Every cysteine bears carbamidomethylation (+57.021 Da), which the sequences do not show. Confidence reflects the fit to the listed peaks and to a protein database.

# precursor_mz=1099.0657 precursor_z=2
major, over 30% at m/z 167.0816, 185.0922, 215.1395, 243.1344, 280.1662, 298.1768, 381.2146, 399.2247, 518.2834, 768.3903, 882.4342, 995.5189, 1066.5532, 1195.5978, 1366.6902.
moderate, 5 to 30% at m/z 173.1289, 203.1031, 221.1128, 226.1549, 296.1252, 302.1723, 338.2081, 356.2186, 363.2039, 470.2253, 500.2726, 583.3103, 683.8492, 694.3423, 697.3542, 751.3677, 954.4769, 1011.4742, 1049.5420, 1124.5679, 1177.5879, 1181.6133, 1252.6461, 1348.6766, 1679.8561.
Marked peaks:
518.2834: y5
243.1344: b2
215.1395: a2
280.1662: int PSI-H2O
399.2247: int PSIT
298.1768: int PSI
1366.6902: b12
583.3103: int PKEDI
470.2253: int PKED
1679.8561: b15
954.4769: b8
356.2186: b3
1181.6133: b10
697.3542: int PKEDIN
1348.6766: b12-H2O
1252.6461: b11
338.2081: b3-H2O
221.1128: y2
500.2726: y5-H2O
683.8492: b12(2+)
302.1723: int SIT
203.1031: y2-H2O
Potential peptides:
- EILEPKEDINANIAEPSITT (probable)
PTMs: none
Formula: C95H157N23O36
Calculated monoisotopic mass: 2196.1162 Da
Explained intensity: 56%
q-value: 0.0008
Organism: Caenorhabditis elegans
Measured neutral mass: 2196.117 Da
Termini: one end was not made by the enzyme

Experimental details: The sample material stems from Caenorhabditis elegans. Conditions of this sample: strain: syp-4::ha(ie29); gfp::cosa-1(meIs8); genotype: HA-tagged SYP-4, GFP-tagged COSA-1; material: meiotic nuclei from germline; time: young adult (48 hours after L1); medium: peptone-enriched nematode growth medium with E. coli OP50; treatment: bait: anti-HA antibody (SYP-4::HA); extract: anti-HA immunoprecipitation, in-gel digestion. Protease used: chymotrypsin.